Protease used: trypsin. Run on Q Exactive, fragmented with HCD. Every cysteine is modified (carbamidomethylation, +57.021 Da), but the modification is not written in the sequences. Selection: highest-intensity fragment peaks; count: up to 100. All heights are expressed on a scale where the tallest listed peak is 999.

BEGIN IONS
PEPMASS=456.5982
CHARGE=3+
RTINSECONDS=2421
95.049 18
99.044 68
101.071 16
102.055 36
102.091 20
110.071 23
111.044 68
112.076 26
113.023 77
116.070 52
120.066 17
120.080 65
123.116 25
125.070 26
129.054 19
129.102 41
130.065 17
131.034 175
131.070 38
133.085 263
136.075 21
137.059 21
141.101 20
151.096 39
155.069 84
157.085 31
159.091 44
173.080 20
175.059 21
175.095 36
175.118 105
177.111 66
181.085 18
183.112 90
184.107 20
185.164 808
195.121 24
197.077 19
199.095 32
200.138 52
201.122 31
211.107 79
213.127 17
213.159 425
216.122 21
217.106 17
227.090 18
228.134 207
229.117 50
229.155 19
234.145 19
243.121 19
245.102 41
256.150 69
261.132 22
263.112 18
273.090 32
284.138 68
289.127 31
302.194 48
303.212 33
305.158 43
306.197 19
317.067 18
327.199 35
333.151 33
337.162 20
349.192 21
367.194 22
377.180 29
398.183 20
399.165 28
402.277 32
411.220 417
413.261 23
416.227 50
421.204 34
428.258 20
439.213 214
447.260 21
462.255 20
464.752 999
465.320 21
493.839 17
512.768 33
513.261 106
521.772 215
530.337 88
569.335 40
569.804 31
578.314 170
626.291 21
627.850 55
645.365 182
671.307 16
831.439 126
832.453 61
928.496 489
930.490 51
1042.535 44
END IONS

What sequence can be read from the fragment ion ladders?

The 3+ precursor ion, m/z 456.5982, has neutral mass 1366.773 Da.

Reading from the C-terminal end, the y series starts at water plus a proton (19.018):
y1 175.118: +156.100 = R
y2 303.212: +128.094 = K
y3 402.277: +99.065 = V
y4 530.337: +128.060 = Q
y5 645.365: +115.028 = D
y6 831.439: +186.074 = W
y7 928.496: +97.057 = P
y8 1042.535: +114.039 = N
Gap from the last y ion to MH+: 325.25 = unidentified residues

That gives [325.25 Da]NPWDQVKR; these steps do not settle the rest.

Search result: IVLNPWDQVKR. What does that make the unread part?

- IVL: calculated 325.237, observed 325.25
Calculated mass 1366.772 Da; observed 1366.773 Da.

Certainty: high
Ion assignments: 101.071 (immonium Q) | 159.091 (immonium W) | 175.118 (y1+) | 185.164 (a2+) | 200.138 (int(LN-CO)) | 213.159 (b2+) | 228.134 (int(LN)) | 284.138 (int(PW)) | 303.212 (y2+) | 327.199 (int(VLN)) | 398.183 (int(NPW)) | 399.165 (int(PWD)) | 402.277 (y3+) | 416.227 (y6++) | 464.752 (y7++) | 512.768 (y8-H2O++) | 513.261 (y8-NH3++) | 521.772 (y8++) | 530.337 (y4+) | 569.804 (y9-NH3++) | 578.314 (y9++) | 626.291 (int(PWDQV)) | 627.850 (y10++) | 645.365 (y5+) | 831.439 (y6+) | 928.496 (y7+) | 1042.535 (y8+)